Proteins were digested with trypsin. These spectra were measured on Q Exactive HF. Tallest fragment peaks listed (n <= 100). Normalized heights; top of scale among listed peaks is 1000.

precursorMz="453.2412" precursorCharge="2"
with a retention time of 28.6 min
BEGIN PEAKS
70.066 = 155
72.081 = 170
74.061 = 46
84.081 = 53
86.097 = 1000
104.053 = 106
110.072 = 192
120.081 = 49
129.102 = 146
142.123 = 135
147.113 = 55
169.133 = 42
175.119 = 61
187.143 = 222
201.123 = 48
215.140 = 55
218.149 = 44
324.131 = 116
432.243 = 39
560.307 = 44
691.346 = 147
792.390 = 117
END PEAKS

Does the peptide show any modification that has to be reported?
No, there is none to report.

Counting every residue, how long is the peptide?
8 residues.

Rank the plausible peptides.
LTMQDVAK 99%

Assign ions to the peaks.
ion	m/z
imm. L/I	86.097
a2	187.143
imm. V	72.081
y6	691.346
y1-H2O	129.102
y7	792.390
imm. M	104.053
b2	215.140
y1	147.113
imm. K-NH3	84.081
y2-NH3	201.123
imm. T	74.061
y2	218.149
y5	560.307
y4	432.243

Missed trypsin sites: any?
Zero missed sites.

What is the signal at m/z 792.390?
You are looking at y7 at m/z 792.390, which corresponds to the last 7 residues (TMQDVAK), charge 1+.